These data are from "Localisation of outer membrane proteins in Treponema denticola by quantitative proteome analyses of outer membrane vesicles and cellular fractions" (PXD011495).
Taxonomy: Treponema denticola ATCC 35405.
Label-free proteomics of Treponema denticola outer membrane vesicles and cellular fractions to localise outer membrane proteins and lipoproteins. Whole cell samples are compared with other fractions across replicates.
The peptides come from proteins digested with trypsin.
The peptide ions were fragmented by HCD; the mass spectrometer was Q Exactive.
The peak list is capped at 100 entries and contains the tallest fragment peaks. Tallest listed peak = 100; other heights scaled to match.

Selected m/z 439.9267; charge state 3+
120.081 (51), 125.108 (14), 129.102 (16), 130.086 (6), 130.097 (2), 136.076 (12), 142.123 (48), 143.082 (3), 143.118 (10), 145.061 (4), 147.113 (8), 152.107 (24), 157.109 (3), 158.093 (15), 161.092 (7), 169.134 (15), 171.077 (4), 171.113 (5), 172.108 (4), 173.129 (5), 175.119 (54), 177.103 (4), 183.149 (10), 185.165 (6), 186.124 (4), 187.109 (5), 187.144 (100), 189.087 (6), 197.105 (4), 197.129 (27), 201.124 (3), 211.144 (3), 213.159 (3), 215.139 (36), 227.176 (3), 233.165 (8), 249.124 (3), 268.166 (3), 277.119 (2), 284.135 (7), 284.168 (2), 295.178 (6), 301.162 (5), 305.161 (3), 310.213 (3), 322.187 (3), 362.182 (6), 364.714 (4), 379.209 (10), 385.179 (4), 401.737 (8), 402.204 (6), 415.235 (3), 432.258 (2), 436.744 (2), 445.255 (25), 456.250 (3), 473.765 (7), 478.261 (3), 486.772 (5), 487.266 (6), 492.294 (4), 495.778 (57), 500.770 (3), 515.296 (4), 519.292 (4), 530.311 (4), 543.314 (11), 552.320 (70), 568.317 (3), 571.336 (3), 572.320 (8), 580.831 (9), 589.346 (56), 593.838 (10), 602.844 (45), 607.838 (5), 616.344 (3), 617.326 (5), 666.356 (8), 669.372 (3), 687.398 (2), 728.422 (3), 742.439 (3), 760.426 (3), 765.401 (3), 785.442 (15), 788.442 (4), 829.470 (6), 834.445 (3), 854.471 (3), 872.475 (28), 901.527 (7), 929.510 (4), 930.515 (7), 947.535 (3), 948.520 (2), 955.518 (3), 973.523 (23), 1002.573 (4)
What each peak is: 187.144 (a2) | 552.320 (y10++) | 495.778 (y9++) | 589.346 (y5) | 175.119 (y1) | 120.081 (immonium F) | 602.844 (y11++) | 215.139 (b2) | 872.475 (y8-NH3) | 197.129 (b2-H2O) | 445.255 (y8++) | 973.523 (y9-NH3) | 158.093 (y1-NH3) | 785.442 (y7-NH3) | 543.314 (y10-H2O++) | 143.118 (internal-IG-CO) | 593.838 (y11-H2O++) | 379.209 (y3) | 183.149 (internal-PI-CO) | 401.737 (y7++) | 161.092 (internal-TS-CO) | 189.087 (internal-TS) | 487.266 (y9-NH3++) | 362.182 (y3-NH3) | 295.178 (y5++) | 486.772 (y9-H2O++) | 171.113 (internal-IG) | 301.162 (internal-SGR) | 145.061 (internal-SG) | 364.714 (y6-NH3++) | 171.077 (internal-TS-H2O) | 492.294 (y4) | 157.109 (y1-H2O) | 268.166 (internal-PIG) | 211.144 (internal-PI) | 305.161 (y2-NH3) | 415.235 (internal-PIGF) | 728.422 (y6-NH3) | 310.213 (b3-H2O) | 322.187 (y2) | 436.744 (y8-NH3++)
Suggested sequence: LTLTSGRPIGFR - 0.99
Monoisotopic mass: 1316.7565 Da
Mass error: +1.4 ppm
Intensity explained: 68%
Protein match: DUF4139 domain-containing protein (TDE_2671, Q73JA4)
Residues whose order the peaks leave open: G6-R7